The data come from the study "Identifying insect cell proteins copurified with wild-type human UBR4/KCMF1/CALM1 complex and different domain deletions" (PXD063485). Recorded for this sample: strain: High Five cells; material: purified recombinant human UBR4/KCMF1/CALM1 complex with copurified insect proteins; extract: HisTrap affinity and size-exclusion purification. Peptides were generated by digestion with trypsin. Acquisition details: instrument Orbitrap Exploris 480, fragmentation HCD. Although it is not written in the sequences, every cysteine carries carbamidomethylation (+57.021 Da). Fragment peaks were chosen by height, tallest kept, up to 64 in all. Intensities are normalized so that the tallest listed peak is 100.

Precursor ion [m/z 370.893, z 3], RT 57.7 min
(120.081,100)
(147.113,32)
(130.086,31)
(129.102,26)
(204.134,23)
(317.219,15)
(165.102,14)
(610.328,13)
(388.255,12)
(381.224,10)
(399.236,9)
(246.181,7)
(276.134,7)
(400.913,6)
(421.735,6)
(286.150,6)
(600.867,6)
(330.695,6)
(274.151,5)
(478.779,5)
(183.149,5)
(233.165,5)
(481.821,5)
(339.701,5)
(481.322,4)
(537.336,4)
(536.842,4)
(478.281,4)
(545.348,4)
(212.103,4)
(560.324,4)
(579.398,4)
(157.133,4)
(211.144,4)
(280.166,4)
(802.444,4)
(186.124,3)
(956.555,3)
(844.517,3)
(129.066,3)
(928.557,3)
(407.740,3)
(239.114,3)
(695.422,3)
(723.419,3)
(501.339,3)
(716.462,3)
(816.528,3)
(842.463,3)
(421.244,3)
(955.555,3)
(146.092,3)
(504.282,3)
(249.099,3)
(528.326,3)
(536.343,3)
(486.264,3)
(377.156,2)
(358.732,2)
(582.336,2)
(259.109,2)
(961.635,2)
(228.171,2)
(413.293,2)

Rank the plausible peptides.
ERLPNLALGK [confident, 99%]

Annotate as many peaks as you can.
[(147.113, "y1"), (130.086, "y1-NH3"), (129.102, "y1-H2O"), (204.134, "y2"), (317.219, "y3"), (610.328, "b5"), (388.255, "y4"), (381.224, "b3-H2O"), (399.236, "b3"), (286.150, "b2"), (478.281, "b4-H2O"), (186.124, "y2-H2O"), (695.422, "a6"), (723.419, "b6"), (501.339, "y5"), (582.336, "a5")]

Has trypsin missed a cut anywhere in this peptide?
No cut occurred after R2, so the count is 1.

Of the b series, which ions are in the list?
b2, b3, b5 and b6.

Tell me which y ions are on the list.
y1, y2, y3, y4 and y5.